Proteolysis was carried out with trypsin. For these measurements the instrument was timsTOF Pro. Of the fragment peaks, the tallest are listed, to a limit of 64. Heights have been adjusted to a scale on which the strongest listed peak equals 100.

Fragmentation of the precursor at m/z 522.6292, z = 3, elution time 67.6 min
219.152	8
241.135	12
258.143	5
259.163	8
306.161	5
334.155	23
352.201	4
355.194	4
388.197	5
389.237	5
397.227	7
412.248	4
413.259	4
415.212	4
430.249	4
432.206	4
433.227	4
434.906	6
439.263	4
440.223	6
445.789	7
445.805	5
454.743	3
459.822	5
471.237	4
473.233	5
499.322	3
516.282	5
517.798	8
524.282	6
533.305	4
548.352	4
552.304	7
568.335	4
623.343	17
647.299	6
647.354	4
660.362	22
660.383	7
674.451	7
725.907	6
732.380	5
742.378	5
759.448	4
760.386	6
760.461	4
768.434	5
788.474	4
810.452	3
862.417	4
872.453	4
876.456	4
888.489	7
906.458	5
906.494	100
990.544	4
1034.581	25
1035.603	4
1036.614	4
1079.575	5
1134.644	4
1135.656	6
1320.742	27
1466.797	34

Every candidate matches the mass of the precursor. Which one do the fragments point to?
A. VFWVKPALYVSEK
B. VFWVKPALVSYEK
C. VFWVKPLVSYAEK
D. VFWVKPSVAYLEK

(D)

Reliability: 0.99
Matched peaks:
389.237  y3
552.304  y4
623.343  y5
906.494  y8
1034.581  y9
517.798  y9++
660.362  y11++
1466.797  y12
433.227  b3
660.383  b5
258.143  y2-H2O
888.489  y8-H2O
415.212  b3-H2O
219.152  a2
306.161  internal FW-CO
334.155  internal FW
355.194  internal PSVA